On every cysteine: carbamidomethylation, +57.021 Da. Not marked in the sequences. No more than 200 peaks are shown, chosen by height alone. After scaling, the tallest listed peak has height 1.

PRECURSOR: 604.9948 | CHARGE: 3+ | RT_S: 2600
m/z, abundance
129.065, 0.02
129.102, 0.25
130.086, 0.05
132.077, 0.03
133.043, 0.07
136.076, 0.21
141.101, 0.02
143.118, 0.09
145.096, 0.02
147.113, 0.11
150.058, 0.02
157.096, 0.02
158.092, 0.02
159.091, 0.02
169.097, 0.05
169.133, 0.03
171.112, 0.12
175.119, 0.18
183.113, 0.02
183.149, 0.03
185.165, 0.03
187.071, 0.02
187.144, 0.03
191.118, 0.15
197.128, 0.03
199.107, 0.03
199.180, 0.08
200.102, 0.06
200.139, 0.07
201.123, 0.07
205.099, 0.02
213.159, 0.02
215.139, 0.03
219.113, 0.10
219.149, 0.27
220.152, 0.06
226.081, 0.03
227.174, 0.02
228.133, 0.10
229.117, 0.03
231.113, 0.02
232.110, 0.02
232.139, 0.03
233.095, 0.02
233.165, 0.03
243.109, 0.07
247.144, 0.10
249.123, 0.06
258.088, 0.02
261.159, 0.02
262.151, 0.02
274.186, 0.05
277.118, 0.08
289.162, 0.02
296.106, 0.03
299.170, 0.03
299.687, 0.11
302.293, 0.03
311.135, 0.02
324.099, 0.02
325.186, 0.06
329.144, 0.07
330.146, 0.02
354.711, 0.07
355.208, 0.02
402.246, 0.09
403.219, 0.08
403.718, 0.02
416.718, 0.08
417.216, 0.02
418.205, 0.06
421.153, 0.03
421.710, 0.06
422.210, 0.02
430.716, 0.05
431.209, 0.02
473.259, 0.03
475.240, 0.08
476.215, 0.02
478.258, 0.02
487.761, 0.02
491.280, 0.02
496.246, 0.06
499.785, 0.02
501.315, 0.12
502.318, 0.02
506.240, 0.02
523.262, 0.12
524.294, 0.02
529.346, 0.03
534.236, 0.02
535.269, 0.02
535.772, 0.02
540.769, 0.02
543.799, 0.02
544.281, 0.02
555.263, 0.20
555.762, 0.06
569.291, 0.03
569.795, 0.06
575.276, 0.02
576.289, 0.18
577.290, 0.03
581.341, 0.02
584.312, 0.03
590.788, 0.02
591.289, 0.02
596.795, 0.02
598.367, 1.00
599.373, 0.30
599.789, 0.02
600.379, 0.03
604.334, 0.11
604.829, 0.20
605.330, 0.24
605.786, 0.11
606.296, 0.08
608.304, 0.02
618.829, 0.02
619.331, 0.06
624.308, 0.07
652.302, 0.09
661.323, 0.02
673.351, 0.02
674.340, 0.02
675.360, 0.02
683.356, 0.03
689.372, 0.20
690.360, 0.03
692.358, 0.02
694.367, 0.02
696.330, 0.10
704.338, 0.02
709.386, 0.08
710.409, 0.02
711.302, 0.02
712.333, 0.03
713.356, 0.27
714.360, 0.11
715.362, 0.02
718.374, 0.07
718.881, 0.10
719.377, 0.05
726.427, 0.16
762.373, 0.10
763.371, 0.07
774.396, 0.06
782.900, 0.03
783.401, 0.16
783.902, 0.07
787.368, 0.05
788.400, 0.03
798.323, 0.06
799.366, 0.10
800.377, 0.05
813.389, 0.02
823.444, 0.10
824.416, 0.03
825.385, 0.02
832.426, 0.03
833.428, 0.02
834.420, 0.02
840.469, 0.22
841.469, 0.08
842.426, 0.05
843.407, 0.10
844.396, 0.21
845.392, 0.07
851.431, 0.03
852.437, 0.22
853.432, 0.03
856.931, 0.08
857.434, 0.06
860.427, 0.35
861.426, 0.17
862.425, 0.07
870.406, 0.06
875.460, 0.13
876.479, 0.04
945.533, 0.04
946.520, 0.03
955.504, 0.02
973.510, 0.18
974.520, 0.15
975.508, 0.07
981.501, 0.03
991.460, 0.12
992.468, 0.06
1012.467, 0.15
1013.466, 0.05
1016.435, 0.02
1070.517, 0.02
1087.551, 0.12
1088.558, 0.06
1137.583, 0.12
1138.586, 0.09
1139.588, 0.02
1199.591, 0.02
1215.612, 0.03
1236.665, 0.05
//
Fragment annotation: 175.119 y1 +R, 274.186 y2 +V, 402.246 y3 +Q, 501.315 y4 +V, 598.367 y5 +P, 299.687 y5²⁺, 726.427 y6 +Q, 840.469 y7 +N, 584.312 b5, 713.356 b6 +E, 860.427 b7 +F, 430.716 b7²⁺, 973.510 b8 +L, 1087.551 b9 +N, 544.281 b9²⁺, 1215.612 b10 +Q, 608.304 b10²⁺, 581.341 y5-NH3, 823.444 y7-NH3, 696.330 b6-NH3, 843.407 b7-NH3, 421.710 b7-H2O²⁺, 955.504 b8-H2O, 478.258 b8-H2O²⁺, 1070.517 b9-NH3, 535.772 b9-NH3²⁺, 158.092 a2, 832.426 a7, 325.186 internal QPV, 422.210 b7-H2O²⁺ isotope, 502.318 y4 isotope, 599.373 y5 isotope, 600.379 y5 2nd isotope, 714.360 b6 isotope, 715.362 b6 2nd isotope, 833.428 a7 isotope, 841.469 y7 isotope, 861.426 b7 isotope, 862.425 b7 2nd isotope, 974.520 b8 isotope, 1088.558 b9 isotope
Putative IDs:
- QGRLEEFLNQPVQVR, probability 99%
PTMs: none; Theoretical neutral mass: 1811.9642 Da; Precursor mass error: -0.9 ppm; Intensity explained: 33%; Cleavages seen: 10 of 14; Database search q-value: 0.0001; Observed mass: 1811.963 Da; Residues the ladder does not order: Q1-E5
Apparently also in the isolation window: TPCYITGWGR [z=2] - 199.107 b2, 232.139 y2, 475.240 y4, 576.289 y5, 689.372 y6, 852.437 y7, 1012.467 y8

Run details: Enzyme used for proteolysis: trypsin.